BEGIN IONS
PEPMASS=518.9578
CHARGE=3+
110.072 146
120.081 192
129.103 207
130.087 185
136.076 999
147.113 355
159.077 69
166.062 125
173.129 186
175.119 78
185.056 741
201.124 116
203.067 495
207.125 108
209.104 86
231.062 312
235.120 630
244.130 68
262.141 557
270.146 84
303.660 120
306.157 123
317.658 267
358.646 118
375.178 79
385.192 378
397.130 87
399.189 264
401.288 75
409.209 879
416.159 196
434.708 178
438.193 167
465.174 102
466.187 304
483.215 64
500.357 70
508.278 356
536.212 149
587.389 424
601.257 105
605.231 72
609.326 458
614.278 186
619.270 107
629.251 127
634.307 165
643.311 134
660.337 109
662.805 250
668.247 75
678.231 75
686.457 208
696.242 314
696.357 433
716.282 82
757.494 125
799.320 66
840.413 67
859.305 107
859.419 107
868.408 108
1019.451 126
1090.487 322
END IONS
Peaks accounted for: no assignments
Matches: unidentified
Precursor neutral mass: 1553.852 Da

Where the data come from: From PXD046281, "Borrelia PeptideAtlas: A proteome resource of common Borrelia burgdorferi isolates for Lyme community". The sample is from Borreliella burgdorferi. Conditions of this sample: run type: fraction series; strain: B31-5A4; extract: total proteome, high pH reversed-phase fractionation; fraction: fraction 11.